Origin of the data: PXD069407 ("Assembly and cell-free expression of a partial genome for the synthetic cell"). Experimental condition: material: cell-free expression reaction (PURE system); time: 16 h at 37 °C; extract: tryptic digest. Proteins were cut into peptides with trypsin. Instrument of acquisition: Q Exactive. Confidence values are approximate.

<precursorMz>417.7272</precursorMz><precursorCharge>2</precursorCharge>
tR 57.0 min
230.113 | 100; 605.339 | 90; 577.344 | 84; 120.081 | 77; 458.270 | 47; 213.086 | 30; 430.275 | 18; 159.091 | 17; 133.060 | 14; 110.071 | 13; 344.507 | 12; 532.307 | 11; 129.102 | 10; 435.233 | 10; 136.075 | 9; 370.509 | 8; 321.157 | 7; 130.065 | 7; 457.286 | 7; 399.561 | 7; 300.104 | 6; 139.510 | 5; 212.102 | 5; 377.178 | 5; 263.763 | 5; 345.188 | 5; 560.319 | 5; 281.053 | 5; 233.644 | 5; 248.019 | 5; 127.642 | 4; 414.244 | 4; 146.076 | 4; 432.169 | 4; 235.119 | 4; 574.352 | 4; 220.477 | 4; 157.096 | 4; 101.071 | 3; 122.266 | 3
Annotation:
  133.060 y1 +N
  230.113 y2 +P
  377.178 y3 +F
  345.188 b3 +RST
  458.270 b4 +I
  605.339 b5 +F
  212.102 y2-H2O
  213.086 y2-NH3
  430.275 a4
  577.344 a5
  120.081 Imm-F
Matches:
  RSTIFPN (0.90)
PTMs: none; Precursor mass error: +0.4 ppm; Matched intensity: 71%; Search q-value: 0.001; Cleavage: one end was not made by the enzyme